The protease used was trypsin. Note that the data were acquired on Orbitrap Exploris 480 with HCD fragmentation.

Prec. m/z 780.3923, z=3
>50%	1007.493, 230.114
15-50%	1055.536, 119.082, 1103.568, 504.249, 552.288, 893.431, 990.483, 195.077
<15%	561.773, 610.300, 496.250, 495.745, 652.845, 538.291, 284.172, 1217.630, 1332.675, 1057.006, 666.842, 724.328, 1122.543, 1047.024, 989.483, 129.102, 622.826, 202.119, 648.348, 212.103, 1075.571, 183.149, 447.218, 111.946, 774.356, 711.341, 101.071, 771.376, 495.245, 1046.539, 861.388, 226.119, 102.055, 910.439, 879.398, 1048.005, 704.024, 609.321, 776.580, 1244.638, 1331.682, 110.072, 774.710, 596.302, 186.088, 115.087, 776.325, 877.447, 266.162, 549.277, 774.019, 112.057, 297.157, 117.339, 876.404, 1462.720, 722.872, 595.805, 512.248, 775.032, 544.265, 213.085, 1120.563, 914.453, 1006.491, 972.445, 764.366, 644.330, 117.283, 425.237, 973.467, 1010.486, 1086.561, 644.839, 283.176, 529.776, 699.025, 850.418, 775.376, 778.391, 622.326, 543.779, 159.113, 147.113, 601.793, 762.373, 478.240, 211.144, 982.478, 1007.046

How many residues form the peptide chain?
The peptide has 21 residues.

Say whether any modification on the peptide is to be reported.
No, nothing to report.

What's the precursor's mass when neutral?
M = (m/z − 1.00728) × 3 = 2338.155 Da.

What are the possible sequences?
1. TQPGKEHVMNPLPQATNPDHK - 99%

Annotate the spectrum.
1007.493 y9
230.114 b2
1055.536 y19++
1103.568 y10-NH3
504.249 y9++
552.288 y10-NH3++
990.483 b9-H2O
561.773 b10++
610.300 y5
496.250 y4
495.745 b9-H2O++
284.172 y2
1217.630 y11
1332.675 b12
666.842 b12++
1122.543 b10
1047.024 y19-NH3++
989.483 y9-H2O
129.102 y1-H2O
202.119 a2
648.348 int PGKEHV
212.103 b2-H2O
183.149 int PL-CO
447.218 y8-NH3++
711.341 y6
101.071 immonium Q
495.245 y9-H2O++
1046.539 y19-H2O++
226.119 int QP
102.055 immonium E
910.439 y8
704.024 y19+++
609.321 y11++
1331.682 y12
110.072 immonium H
774.710 parent-NH3+++
877.447 b8
266.162 y2-H2O
549.277 int PGKEH
297.157 int PQA
1462.720 y13
512.248 int PQATN
213.085 b2-NH3
1120.563 y10
914.453 y16++
764.366 y7-H2O
283.176 int PGK
778.391 b7
147.113 y1
601.793 b11-NH3++
478.240 y4-H2O
211.144 int PL